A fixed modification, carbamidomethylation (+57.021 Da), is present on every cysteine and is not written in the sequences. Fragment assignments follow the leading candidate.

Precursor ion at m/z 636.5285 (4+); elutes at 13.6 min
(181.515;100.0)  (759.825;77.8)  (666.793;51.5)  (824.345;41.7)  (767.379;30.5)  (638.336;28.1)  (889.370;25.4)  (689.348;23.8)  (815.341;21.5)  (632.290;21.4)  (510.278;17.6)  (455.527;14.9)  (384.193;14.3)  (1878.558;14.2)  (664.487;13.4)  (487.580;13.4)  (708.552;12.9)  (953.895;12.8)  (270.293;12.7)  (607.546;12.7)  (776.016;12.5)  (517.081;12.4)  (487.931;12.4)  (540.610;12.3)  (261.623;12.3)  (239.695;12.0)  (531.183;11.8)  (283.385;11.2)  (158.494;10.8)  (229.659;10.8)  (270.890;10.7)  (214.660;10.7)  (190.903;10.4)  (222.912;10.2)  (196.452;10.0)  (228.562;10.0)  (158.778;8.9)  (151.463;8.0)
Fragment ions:
* 759.825 = y_15++
* 666.793 = y_13++
* 824.345 = y_16++
* 767.379 = b_8
* 638.336 = b_7
* 815.341 = y_16-H2O++
* 510.278 = b_6
* 384.193 = b_8++
* 196.452 = y_6+++
Potential peptides:
1. RPAAGGQEEEGEGDEEEEGAGAGRR | 90%
Molecular formula: C98H155N35O45
Error: -2.6 ppm
Bonds covered: 7 of 24
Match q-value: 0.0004
Protein match: RRM domain-containing protein (CHLRE_16g685200v5, A0A2K3CUS5)
Residues: 262-286
Species: Chlamydomonas reinhardtii
Precursor neutral mass: 2542.085 Da

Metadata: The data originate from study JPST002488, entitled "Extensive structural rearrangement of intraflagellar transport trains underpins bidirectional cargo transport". The sample originates from Chlamydomonas reinhardtii. The study determines the structure of retrograde intraflagellar transport trains in Chlamydomonas cilia using cryo-electron tomography and in situ cross-linking mass spectrometry. Cilia from a temperature-sensitive dynein-2 mutant, shifted to the restrictive temperature to enrich retrograde trains, were cross-linked with DSSO during deciliation. Size-exclusion fractions of the digest were analysed by LC-MS in two independent preparations. Proteins were subjected to digestion with trypsin. Tandem mass spectra were obtained on Orbitrap Eclipse.